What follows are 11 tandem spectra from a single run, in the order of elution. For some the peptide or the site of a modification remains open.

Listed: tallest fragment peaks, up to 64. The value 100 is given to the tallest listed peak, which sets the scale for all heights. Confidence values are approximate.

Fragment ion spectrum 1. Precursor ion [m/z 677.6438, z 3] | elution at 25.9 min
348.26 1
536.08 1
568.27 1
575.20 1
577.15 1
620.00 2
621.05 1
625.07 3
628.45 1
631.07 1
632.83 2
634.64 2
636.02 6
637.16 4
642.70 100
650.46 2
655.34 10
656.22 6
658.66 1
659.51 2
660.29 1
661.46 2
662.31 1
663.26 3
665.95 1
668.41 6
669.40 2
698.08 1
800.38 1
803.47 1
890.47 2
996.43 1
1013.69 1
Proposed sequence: [Carbamidomethyl]-SAETEKEMATMKEEFGR (very low) or SAE[Carbamidomethyl]TEKEMATMKEEFGR (very low) or SAETE[Carbamidomethyl]KEMATMKEEFGR (very low)
The site of the modification is ambiguous.
Interpreted peaks (first sequence): none

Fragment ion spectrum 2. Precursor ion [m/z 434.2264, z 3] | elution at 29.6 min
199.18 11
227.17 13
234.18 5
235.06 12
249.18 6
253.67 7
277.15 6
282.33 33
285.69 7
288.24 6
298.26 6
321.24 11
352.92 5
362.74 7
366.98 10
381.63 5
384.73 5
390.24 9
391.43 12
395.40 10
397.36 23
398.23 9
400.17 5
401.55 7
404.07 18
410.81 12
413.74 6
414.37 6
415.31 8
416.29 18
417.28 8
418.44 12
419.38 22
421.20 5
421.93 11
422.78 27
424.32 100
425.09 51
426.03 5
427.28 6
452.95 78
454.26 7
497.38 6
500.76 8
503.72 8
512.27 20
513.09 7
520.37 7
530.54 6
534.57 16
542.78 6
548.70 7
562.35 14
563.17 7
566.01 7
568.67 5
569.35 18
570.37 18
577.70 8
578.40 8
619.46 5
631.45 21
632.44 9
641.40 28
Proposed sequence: HRPDLID[Carbamidomethyl]YSK (very low) or HRPD[Carbamidomethyl]LIDYSK (very low) or H[Carbamidomethyl]RPDLIDYSK (very low) or [Carbamidomethyl]-HRPDLIDYSK (very low)
The site of the modification is ambiguous.
Interpreted peaks (first sequence):
199.18 11 unknown
227.17 13 unknown
234.18 5 y2
235.06 12 unknown
249.18 6 unknown
253.67 7 unknown
277.15 6 unknown
282.33 33 unknown
285.69 7 unknown
288.24 6 unknown
298.26 6 unknown
321.24 11 unknown
352.92 5 unknown
362.74 7 unknown
366.98 10 b6(2+)
381.63 5 unknown
384.73 5 unknown
390.24 9 unknown
391.43 12 b3
395.40 10 unknown
397.36 23 y3
398.23 9 y3 M+1
400.17 5 unknown
401.55 7 unknown
404.07 18 unknown
410.81 12 unknown
413.74 6 unknown
414.37 6 unknown
415.31 8 unknown
416.29 18 unknown
417.28 8 unknown
418.44 12 unknown
419.38 22 unknown
421.20 5 unknown
421.93 11 unknown
422.78 27 unknown
424.32 100 unknown
425.09 51 unknown
426.03 5 unknown
427.28 6 unknown
452.95 78 b7(2+)
454.26 7 unknown
497.38 6 unknown
500.76 8 unknown
503.72 8 unknown
512.27 20 unknown
513.09 7 unknown
520.37 7 unknown
530.54 6 unknown
534.57 16 b8(2+)
542.78 6 unknown
548.70 7 unknown
562.35 14 unknown
563.17 7 unknown
566.01 7 unknown
568.67 5 unknown
569.35 18 y4
570.37 18 unknown
577.70 8 unknown
578.40 8 unknown
619.46 5 b5
631.45 21 unknown
632.44 9 unknown
641.40 28 unknown

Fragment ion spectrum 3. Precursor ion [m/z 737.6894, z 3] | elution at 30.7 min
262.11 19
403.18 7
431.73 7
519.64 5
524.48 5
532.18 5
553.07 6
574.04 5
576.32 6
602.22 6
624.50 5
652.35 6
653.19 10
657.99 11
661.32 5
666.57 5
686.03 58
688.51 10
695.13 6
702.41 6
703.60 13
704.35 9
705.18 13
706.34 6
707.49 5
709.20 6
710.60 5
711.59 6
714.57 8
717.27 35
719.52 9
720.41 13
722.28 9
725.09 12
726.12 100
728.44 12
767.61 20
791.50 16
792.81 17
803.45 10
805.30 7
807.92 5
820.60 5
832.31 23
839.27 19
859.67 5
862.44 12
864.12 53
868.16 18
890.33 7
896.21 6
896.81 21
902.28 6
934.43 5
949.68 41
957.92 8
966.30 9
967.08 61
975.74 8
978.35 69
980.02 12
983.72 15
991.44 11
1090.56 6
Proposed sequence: QKYEETQAELEASQK[Carbamidomethyl]ESR (low) or QKYEETQAELEASQKE[Carbamidomethyl]SR (very low)
The site of the modification is ambiguous.
Interpreted peaks (first sequence):
262.11 19 y2
403.18 7 b3-17
431.73 7 y7(2+)
519.64 5 unknown
524.48 5 unknown
532.18 5 b4-17
553.07 6 unknown
574.04 5 unknown
576.32 6 y4
602.22 6 unknown
624.50 5 unknown
652.35 6 unknown
653.19 10 y11(2+)
657.99 11 unknown
661.32 5 b5-17
666.57 5 unknown
686.03 58 unknown
688.51 10 unknown
695.13 6 unknown
702.41 6 unknown
703.60 13 unknown
704.35 9 y5
705.18 13 unknown
706.34 6 unknown
707.49 5 unknown
709.20 6 unknown
710.60 5 unknown
711.59 6 unknown
714.57 8 unknown
717.27 35 y12(2+)
719.52 9 unknown
720.41 13 unknown
722.28 9 unknown
725.09 12 unknown
726.12 100 unknown
728.44 12 unknown
767.61 20 y13(2+)
791.50 16 y6
792.81 17 unknown
803.45 10 unknown
805.30 7 unknown
807.92 5 unknown
820.60 5 unknown
832.31 23 y14(2+)
839.27 19 unknown
859.67 5 unknown
862.44 12 y7
864.12 53 unknown
868.16 18 unknown
890.33 7 b7-17
896.21 6 unknown
896.81 21 y15(2+)
902.28 6 unknown
934.43 5 unknown
949.68 41 unknown
957.92 8 unknown
966.30 9 unknown
967.08 61 unknown
975.74 8 b16(2+)
978.35 69 b8 or y16(2+)
980.02 12 unknown
983.72 15 unknown
991.44 11 y8
1090.56 6 unknown

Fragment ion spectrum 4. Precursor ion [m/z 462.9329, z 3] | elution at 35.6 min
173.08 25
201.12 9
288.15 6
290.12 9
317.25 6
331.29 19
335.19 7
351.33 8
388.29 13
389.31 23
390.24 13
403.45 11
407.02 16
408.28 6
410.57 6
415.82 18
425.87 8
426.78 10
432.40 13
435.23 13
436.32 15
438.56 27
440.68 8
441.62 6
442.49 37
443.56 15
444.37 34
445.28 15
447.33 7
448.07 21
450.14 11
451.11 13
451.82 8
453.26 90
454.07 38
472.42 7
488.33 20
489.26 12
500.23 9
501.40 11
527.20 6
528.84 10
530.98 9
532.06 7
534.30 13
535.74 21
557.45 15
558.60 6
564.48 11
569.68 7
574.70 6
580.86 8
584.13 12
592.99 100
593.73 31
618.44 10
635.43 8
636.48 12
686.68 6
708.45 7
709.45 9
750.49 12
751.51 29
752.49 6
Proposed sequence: KKEE[Carbamidomethyl]EELIALK (very low) or KK[Carbamidomethyl]EEEELIALK (very low) or KKEEE[Carbamidomethyl]ELIALK (very low) or K[Carbamidomethyl]KEEEELIALK (very low)
The site of the modification is ambiguous.
Interpreted peaks (first sequence):
173.08 25 unknown
201.12 9 unknown
288.15 6 unknown
290.12 9 unknown
317.25 6 unknown
331.29 19 y3
335.19 7 unknown
351.33 8 b5(2+)
388.29 13 unknown
389.31 23 unknown
390.24 13 unknown
403.45 11 unknown
407.02 16 unknown
408.28 6 y7(2+)
410.57 6 unknown
415.82 18 b6(2+)
425.87 8 unknown
426.78 10 unknown
432.40 13 unknown
435.23 13 unknown
436.32 15 unknown
438.56 27 unknown
440.68 8 unknown
441.62 6 unknown
442.49 37 unknown
443.56 15 unknown
444.37 34 y4
445.28 15 unknown
447.33 7 unknown
448.07 21 unknown
450.14 11 unknown
451.11 13 unknown
451.82 8 unknown
453.26 90 unknown
454.07 38 unknown
472.42 7 b7(2+)
488.33 20 unknown
489.26 12 unknown
500.23 9 unknown
501.40 11 y8(2+)
527.20 6 unknown
528.84 10 b8(2+)
530.98 9 unknown
532.06 7 unknown
534.30 13 unknown
535.74 21 unknown
557.45 15 y5
558.60 6 y5 M+1
564.48 11 b9(2+)
569.68 7 unknown
574.70 6 unknown
580.86 8 unknown
584.13 12 unknown
592.99 100 unknown
593.73 31 unknown
618.44 10 unknown
635.43 8 unknown
636.48 12 unknown
686.68 6 y6
708.45 7 unknown
709.45 9 unknown
750.49 12 unknown
751.51 29 unknown
752.49 6 unknown

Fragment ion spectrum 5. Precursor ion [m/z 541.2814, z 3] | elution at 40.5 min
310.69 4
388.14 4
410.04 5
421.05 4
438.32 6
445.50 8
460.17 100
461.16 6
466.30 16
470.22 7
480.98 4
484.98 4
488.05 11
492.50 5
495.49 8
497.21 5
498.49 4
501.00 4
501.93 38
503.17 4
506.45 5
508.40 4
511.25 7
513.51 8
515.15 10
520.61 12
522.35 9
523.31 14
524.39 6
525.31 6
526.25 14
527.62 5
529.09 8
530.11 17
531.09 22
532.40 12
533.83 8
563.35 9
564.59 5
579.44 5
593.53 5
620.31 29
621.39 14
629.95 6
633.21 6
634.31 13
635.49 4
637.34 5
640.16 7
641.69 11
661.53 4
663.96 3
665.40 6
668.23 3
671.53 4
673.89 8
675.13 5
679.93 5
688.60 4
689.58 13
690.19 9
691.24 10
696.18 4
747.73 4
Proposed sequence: M[Oxidation]QKEITALAPSTM[Carbamidomethyl]K (very low) or [Carbamidomethyl]-M[Oxidation]QKEITALAPSTMK (very low) or M[Oxidation]QKEITALAPSTMK[Carbamidomethyl] (very low)
The site of the modification is ambiguous.
Interpreted peaks (first sequence):
310.69 4 unknown
388.14 4 unknown
410.04 5 unknown
421.05 4 unknown
438.32 6 unknown
445.50 8 unknown
460.17 100 unknown
461.16 6 unknown
466.30 16 b8(2+)
470.22 7 unknown
480.98 4 unknown
484.98 4 unknown
488.05 11 unknown
492.50 5 unknown
495.49 8 unknown
497.21 5 unknown
498.49 4 unknown
501.00 4 unknown
501.93 38 b9(2+)
503.17 4 unknown
506.45 5 unknown
508.40 4 unknown
511.25 7 unknown
513.51 8 unknown
515.15 10 b4-18
520.61 12 unknown
522.35 9 unknown
523.31 14 y4
524.39 6 y4 M+1
525.31 6 unknown
526.25 14 unknown
527.62 5 unknown
529.09 8 unknown
530.11 17 unknown
531.09 22 unknown
532.40 12 unknown
533.83 8 unknown
563.35 9 unknown
564.59 5 unknown
579.44 5 unknown
593.53 5 unknown
620.31 29 y5
621.39 14 y5 M+1
629.95 6 unknown
633.21 6 unknown
634.31 13 unknown
635.49 4 unknown
637.34 5 unknown
640.16 7 unknown
641.69 11 unknown
661.53 4 unknown
663.96 3 unknown
665.40 6 unknown
668.23 3 unknown
671.53 4 unknown
673.89 8 unknown
675.13 5 unknown
679.93 5 unknown
688.60 4 unknown
689.58 13 unknown
690.19 9 unknown
691.24 10 y6
696.18 4 unknown
747.73 4 unknown

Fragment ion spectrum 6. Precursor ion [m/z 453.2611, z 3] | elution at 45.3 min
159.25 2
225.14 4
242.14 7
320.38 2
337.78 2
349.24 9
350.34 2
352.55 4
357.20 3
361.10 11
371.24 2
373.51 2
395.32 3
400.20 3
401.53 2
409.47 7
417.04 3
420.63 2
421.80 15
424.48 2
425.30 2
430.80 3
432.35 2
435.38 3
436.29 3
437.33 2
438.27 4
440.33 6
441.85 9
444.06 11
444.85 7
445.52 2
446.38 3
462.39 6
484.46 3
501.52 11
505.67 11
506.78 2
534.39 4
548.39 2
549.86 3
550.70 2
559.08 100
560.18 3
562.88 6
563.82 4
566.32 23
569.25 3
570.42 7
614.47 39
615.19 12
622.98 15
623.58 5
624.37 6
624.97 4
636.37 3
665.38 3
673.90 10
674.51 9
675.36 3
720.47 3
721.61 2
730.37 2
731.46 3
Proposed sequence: LQDLVDK[Carbamidomethyl]LQTK (moderate)
Interpreted peaks:
159.25 2 unknown
225.14 4 unknown
242.14 7 b2
320.38 2 unknown
337.78 2 y5(2+)
349.24 9 unknown
350.34 2 unknown
352.55 4 unknown
357.20 3 b3
361.10 11 unknown
371.24 2 unknown
373.51 2 unknown
395.32 3 y6(2+)
400.20 3 unknown
401.53 2 unknown
409.47 7 unknown
417.04 3 unknown
420.63 2 unknown
421.80 15 unknown
424.48 2 unknown
425.30 2 unknown
430.80 3 unknown
432.35 2 unknown
435.38 3 unknown
436.29 3 unknown
437.33 2 unknown
438.27 4 unknown
440.33 6 unknown
441.85 9 unknown
444.06 11 unknown
444.85 7 unknown
445.52 2 unknown
446.38 3 unknown
462.39 6 unknown
484.46 3 unknown
501.52 11 y8(2+)
505.67 11 unknown
506.78 2 unknown
534.39 4 unknown
548.39 2 unknown
549.86 3 unknown
550.70 2 unknown
559.08 100 y9(2+)
560.18 3 unknown
562.88 6 unknown
563.82 4 unknown
566.32 23 unknown
569.25 3 b5
570.42 7 unknown
614.47 39 unknown
615.19 12 unknown
622.98 15 y10(2+)
623.58 5 unknown
624.37 6 unknown
624.97 4 unknown
636.37 3 unknown
665.38 3 unknown
673.90 10 unknown
674.51 9 y5
675.36 3 y5 M+1
720.47 3 unknown
721.61 2 unknown
730.37 2 unknown
731.46 3 unknown

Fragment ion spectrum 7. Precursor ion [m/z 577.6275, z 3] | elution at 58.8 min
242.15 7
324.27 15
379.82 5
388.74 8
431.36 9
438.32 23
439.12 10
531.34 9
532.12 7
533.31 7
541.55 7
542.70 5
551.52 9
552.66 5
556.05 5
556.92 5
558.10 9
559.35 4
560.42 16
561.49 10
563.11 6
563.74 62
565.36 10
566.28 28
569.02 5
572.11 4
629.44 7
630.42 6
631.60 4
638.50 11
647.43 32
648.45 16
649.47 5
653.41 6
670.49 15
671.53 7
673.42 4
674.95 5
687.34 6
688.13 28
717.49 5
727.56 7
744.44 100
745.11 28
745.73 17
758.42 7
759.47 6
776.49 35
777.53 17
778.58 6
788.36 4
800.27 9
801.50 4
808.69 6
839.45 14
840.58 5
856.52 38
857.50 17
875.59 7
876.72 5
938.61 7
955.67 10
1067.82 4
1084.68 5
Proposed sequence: [Carbamyl]-VRELEGEVESEQKR (moderate)
Interpreted peaks:
242.15 7 unknown
324.27 15 y5(2+)
379.82 5 unknown
388.74 8 y6(2+)
431.36 9 y3
438.32 23 y7(2+)
439.12 10 unknown
531.34 9 y9(2+)
532.12 7 unknown
533.31 7 unknown
541.55 7 unknown
542.70 5 unknown
551.52 9 unknown
552.66 5 unknown
556.05 5 unknown
556.92 5 unknown
558.10 9 unknown
559.35 4 unknown
560.42 16 y4
561.49 10 unknown
563.11 6 unknown
563.74 62 unknown
565.36 10 unknown
566.28 28 unknown
569.02 5 unknown
572.11 4 unknown
629.44 7 y5-18
630.42 6 unknown
631.60 4 unknown
638.50 11 unknown
647.43 32 y5
648.45 16 y5 M+1
649.47 5 unknown
653.41 6 b5-17
670.49 15 b5
671.53 7 b5 M+1
673.42 4 unknown
674.95 5 unknown
687.34 6 unknown
688.13 28 unknown
717.49 5 unknown
727.56 7 b6
744.44 100 unknown
745.11 28 unknown
745.73 17 unknown
758.42 7 y6-18
759.47 6 unknown
776.49 35 y6
777.53 17 y6 M+1
778.58 6 unknown
788.36 4 unknown
800.27 9 unknown
801.50 4 unknown
808.69 6 unknown
839.45 14 b7-17
840.58 5 b7-17 M+1
856.52 38 b7
857.50 17 b7 M+1
875.59 7 y7
876.72 5 unknown
938.61 7 unknown
955.67 10 b8
1067.82 4 unknown
1084.68 5 b9

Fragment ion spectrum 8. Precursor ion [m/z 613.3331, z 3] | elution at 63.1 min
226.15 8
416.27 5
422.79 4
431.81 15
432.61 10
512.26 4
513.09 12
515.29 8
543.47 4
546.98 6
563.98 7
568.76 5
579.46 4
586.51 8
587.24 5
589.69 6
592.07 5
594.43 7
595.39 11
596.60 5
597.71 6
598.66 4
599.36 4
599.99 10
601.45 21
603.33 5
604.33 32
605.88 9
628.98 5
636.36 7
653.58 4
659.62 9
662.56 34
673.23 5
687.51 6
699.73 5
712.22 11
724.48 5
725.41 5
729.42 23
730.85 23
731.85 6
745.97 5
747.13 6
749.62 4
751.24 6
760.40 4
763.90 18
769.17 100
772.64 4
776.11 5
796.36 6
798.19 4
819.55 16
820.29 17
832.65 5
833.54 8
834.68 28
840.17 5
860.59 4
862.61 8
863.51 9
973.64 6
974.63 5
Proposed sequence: [Carbamidomethyl]-IMNVIGEPIDERGPIK (very low) or IM[Carbamidomethyl]NVIGEPIDERGPIK (very low)
The site of the modification is ambiguous.
Interpreted peaks (first sequence):
226.15 8 unknown
416.27 5 b3
422.79 4 unknown
431.81 15 unknown
432.61 10 unknown
512.26 4 unknown
513.09 12 unknown
515.29 8 b4
543.47 4 unknown
546.98 6 unknown
563.98 7 unknown
568.76 5 unknown
579.46 4 unknown
586.51 8 unknown
587.24 5 unknown
589.69 6 unknown
592.07 5 unknown
594.43 7 unknown
595.39 11 unknown
596.60 5 unknown
597.71 6 unknown
598.66 4 unknown
599.36 4 unknown
599.99 10 unknown
601.45 21 unknown
603.33 5 unknown
604.33 32 unknown
605.88 9 y11(2+)
628.98 5 unknown
636.36 7 unknown
653.58 4 unknown
659.62 9 unknown
662.56 34 y12(2+)
673.23 5 unknown
687.51 6 unknown
699.73 5 unknown
712.22 11 y13(2+)
724.48 5 unknown
725.41 5 unknown
729.42 23 unknown
730.85 23 unknown
731.85 6 unknown
745.97 5 unknown
747.13 6 unknown
749.62 4 unknown
751.24 6 unknown
760.40 4 unknown
763.90 18 unknown
769.17 100 y14(2+)
772.64 4 unknown
776.11 5 unknown
796.36 6 unknown
798.19 4 unknown
819.55 16 unknown
820.29 17 unknown
832.65 5 unknown
833.54 8 unknown
834.68 28 y15(2+)
840.17 5 unknown
860.59 4 unknown
862.61 8 unknown
863.51 9 unknown
973.64 6 unknown
974.63 5 unknown

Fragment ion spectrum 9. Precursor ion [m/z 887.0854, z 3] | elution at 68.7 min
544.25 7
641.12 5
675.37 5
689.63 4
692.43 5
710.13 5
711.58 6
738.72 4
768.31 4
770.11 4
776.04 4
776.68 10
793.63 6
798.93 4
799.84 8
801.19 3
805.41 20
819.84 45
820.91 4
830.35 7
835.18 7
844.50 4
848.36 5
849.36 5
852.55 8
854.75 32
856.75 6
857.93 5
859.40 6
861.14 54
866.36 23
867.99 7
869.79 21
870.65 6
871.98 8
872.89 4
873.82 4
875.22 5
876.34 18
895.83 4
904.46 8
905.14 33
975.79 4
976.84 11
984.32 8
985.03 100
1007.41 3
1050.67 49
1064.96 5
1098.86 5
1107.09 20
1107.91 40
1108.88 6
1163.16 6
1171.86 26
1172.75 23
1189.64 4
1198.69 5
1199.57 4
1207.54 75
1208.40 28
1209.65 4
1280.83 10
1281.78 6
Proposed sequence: VFAENMC[Carbamidomethyl]GLSEDATM[Carbamidomethyl]TKESAVIAK (very low) or VFAENMC[Carbamidomethyl]GLSEDATMTK[Carbamidomethyl]ESAVIAK (very low) or VFAENMC[Carbamidomethyl]GLSED[Carbamidomethyl]ATMTKESAVIAK (very low) or VFAENMC[Carbamidomethyl]GLSEDATMTKE[Carbamidomethyl]SAVIAK (very low)
The site of the modification is ambiguous.
Interpreted peaks (first sequence):
544.25 7 b5-17
641.12 5 unknown
675.37 5 unknown
689.63 4 unknown
692.43 5 b6
710.13 5 unknown
711.58 6 y13(2+)
738.72 4 unknown
768.31 4 unknown
770.11 4 unknown
776.04 4 unknown
776.68 10 unknown
793.63 6 unknown
798.93 4 unknown
799.84 8 unknown
801.19 3 unknown
805.41 20 y22(3+)
819.84 45 y15(2+)
820.91 4 unknown
830.35 7 unknown
835.18 7 unknown
844.50 4 unknown
848.36 5 unknown
849.36 5 unknown
852.55 8 b7
854.75 32 unknown
856.75 6 unknown
857.93 5 unknown
859.40 6 unknown
861.14 54 unknown
866.36 23 unknown
867.99 7 unknown
869.79 21 unknown
870.65 6 unknown
871.98 8 unknown
872.89 4 unknown
873.82 4 unknown
875.22 5 unknown
876.34 18 y16(2+)
895.83 4 unknown
904.46 8 y17(2+)
905.14 33 unknown
975.79 4 unknown
976.84 11 unknown
984.32 8 y18(2+)
985.03 100 unknown
1007.41 3 unknown
1050.67 49 unknown
1064.96 5 unknown
1098.86 5 unknown
1107.09 20 unknown
1107.91 40 unknown
1108.88 6 unknown
1163.16 6 unknown
1171.86 26 y21(2+)
1172.75 23 unknown
1189.64 4 unknown
1198.69 5 unknown
1199.57 4 unknown
1207.54 75 y22(2+)
1208.40 28 unknown
1209.65 4 unknown
1280.83 10 y23(2+)
1281.78 6 unknown

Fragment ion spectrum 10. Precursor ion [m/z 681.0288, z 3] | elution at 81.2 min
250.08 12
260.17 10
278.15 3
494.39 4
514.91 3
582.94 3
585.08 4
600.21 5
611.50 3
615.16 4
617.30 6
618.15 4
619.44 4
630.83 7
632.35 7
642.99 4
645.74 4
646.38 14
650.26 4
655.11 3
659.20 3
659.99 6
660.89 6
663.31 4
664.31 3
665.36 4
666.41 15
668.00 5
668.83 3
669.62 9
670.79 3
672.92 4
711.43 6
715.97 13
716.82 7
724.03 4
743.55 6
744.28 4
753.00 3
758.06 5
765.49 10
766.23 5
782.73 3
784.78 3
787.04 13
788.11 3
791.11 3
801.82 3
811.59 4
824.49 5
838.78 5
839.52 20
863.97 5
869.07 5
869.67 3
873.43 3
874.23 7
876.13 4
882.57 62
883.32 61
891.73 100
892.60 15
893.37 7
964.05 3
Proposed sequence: [Carbamidomethyl]-GYSFVTTAEREIVRDIK (high)
Precursor mass error: +0.3 ppm
Order taken from the database: G1-Y2, S3-F4, T6-E9, R10-E11, I12-D15, I16-K17
Interpreted peaks:
250.08 12 a2
260.17 10 y2
278.15 3 b2
494.39 4 unknown
514.91 3 y8(2+)
582.94 3 unknown
585.08 4 unknown
600.21 5 unknown
611.50 3 unknown
615.16 4 unknown
617.30 6 unknown
618.15 4 unknown
619.44 4 unknown
630.83 7 unknown
632.35 7 unknown
642.99 4 unknown
645.74 4 unknown
646.38 14 unknown
650.26 4 unknown
655.11 3 unknown
659.20 3 unknown
659.99 6 unknown
660.89 6 unknown
663.31 4 unknown
664.31 3 unknown
665.36 4 unknown
666.41 15 unknown
668.00 5 unknown
668.83 3 unknown
669.62 9 unknown
670.79 3 unknown
672.92 4 unknown
711.43 6 unknown
715.97 13 y12(2+)
716.82 7 unknown
724.03 4 unknown
743.55 6 y6
744.28 4 unknown
753.00 3 unknown
758.06 5 unknown
765.49 10 y13(2+)
766.23 5 unknown
782.73 3 unknown
784.78 3 unknown
787.04 13 unknown
788.11 3 unknown
791.11 3 unknown
801.82 3 unknown
811.59 4 unknown
824.49 5 unknown
838.78 5 unknown
839.52 20 unknown
863.97 5 unknown
869.07 5 unknown
869.67 3 unknown
873.43 3 unknown
874.23 7 unknown
876.13 4 unknown
882.57 62 y15(2+)
883.32 61 unknown
891.73 100 b15(2+)
892.60 15 unknown
893.37 7 unknown
964.05 3 unknown

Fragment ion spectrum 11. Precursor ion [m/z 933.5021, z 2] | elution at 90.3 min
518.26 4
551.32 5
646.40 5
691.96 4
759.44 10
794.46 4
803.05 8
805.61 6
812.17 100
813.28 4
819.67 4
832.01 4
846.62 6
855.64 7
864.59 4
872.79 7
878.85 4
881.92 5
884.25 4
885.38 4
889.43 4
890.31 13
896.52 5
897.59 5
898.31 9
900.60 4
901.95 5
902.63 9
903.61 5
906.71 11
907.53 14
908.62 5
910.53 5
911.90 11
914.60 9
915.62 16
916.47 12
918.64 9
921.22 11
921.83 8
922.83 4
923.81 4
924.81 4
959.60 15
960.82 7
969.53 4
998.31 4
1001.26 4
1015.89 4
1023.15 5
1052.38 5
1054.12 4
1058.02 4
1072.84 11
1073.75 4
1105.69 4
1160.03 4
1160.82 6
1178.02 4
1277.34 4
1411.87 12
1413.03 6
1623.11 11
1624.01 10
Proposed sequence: [Carbamidomethyl]-VSPNPELLSLLQNAEGK (moderate)
Interpreted peaks:
518.26 4 y5
551.32 5 unknown
646.40 5 y6
691.96 4 unknown
759.44 10 y7
794.46 4 b7
803.05 8 y15-18(2+)
805.61 6 unknown
812.17 100 y15(2+)
813.28 4 unknown
819.67 4 unknown
832.01 4 unknown
846.62 6 unknown
855.64 7 unknown
864.59 4 unknown
872.79 7 unknown
878.85 4 unknown
881.92 5 unknown
884.25 4 unknown
885.38 4 unknown
889.43 4 unknown
890.31 13 unknown
896.52 5 unknown
897.59 5 unknown
898.31 9 unknown
900.60 4 unknown
901.95 5 unknown
902.63 9 unknown
903.61 5 unknown
906.71 11 unknown
907.53 14 b8
908.62 5 b8 M+1
910.53 5 unknown
911.90 11 unknown
914.60 9 unknown
915.62 16 unknown
916.47 12 unknown
918.64 9 unknown
921.22 11 unknown
921.83 8 unknown
922.83 4 unknown
923.81 4 unknown
924.81 4 unknown
959.60 15 y9
960.82 7 unknown
969.53 4 unknown
998.31 4 unknown
1001.26 4 unknown
1015.89 4 unknown
1023.15 5 unknown
1052.38 5 unknown
1054.12 4 unknown
1058.02 4 unknown
1072.84 11 y10
1073.75 4 y10 M+1
1105.69 4 unknown
1160.03 4 unknown
1160.82 6 unknown
1178.02 4 unknown
1277.34 4 unknown
1411.87 12 y13
1413.03 6 y13 M+1
1623.11 11 y15
1624.01 10 y15 M+1

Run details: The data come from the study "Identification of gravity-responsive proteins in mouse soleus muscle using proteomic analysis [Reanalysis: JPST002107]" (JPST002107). Material from Mus musculus was analysed. Experimental condition: strain: C57BL/6J; material: soleus muscle; treatment: hypergravity. The peptides come from proteins digested with trypsin. Source instrument: LTQ Orbitrap Elite. Fragment masses are of low resolution, good to about 0.5 m/z.